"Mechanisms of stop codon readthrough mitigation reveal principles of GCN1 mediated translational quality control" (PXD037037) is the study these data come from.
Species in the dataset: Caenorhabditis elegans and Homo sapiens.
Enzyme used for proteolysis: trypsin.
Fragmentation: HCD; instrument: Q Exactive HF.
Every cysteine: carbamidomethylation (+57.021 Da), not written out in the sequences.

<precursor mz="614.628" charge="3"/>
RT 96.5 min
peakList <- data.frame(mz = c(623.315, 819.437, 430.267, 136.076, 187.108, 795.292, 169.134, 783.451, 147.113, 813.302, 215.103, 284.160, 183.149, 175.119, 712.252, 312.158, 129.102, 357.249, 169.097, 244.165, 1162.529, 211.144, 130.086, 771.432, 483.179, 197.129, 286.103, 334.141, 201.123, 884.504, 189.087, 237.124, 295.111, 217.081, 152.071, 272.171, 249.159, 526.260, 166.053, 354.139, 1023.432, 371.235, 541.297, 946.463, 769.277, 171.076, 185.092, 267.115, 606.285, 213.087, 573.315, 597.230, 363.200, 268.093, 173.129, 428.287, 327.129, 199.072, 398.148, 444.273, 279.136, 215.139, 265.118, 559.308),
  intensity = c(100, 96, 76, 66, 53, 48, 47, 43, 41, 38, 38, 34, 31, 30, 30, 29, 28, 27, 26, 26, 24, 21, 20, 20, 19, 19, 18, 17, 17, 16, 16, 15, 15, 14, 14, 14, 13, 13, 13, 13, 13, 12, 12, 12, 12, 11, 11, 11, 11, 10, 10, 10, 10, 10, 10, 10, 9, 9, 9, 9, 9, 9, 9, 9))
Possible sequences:
  [+42.0106]-SSHENDTPLPVPYTSR [high]
PTMs: acetylation on the N-terminus | Calculated monoisotopic mass: 1840.8592 Da | Bonds covered: 11 of 15 | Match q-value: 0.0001 | Taxon: Caenorhabditis elegans | Measured neutral mass: 1840.862 Da | Order not shown by the fragments: S1-S2, P8-L9, P10-V11, T14-S15
Matched peaks: y5 = 623.315, y7 = 819.437, Y immonium = 136.076, b7-H2O = 795.292, b7 = 813.302, y1 = 175.119, b6 = 712.252, y5^2 = 312.158, b4 = 483.179, a2 = 189.087, b2 = 217.081, y4 = 526.260, b3 = 354.139, b9 = 1023.432, y5-NH3 = 606.285, b5 = 597.230, y3 = 363.200, b2-H2O = 199.072, b7-H2O^2 = 398.148